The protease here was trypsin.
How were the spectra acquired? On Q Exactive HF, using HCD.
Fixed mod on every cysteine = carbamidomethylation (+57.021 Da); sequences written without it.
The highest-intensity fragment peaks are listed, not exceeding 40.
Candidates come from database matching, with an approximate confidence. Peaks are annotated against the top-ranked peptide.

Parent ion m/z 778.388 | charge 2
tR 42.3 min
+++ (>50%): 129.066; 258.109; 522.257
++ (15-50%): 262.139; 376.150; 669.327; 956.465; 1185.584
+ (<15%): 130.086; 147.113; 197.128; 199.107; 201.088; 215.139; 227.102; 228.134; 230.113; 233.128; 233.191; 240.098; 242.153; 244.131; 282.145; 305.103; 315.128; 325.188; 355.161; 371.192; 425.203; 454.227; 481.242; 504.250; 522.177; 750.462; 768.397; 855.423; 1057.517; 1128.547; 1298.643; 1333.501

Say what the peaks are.
147.113: y1 +K; 262.139: y2 +D; 425.203: y3 +Y; 522.257: y4 +P; 669.327: y5 +F; 768.397: y6 +V; 855.423: y7 +S; 956.465: y8 +T; 1057.517: y9 +T; 1128.547: y10 +A; 1185.584: y11 +G; 1298.643: y12 +I; 129.066: b2 +GA; 258.109: b3 +E; 371.192: b4 +I; 130.086: y1-NH3; 244.131: y2-H2O; 504.250: y4-H2O; 240.098: b3-H2O; 481.242: b6-H2O; 230.113: a3; 201.088: int(AE); 376.150: int(PYD)

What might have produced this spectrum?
{"GAEIGATTSVFPYDK": "99%"}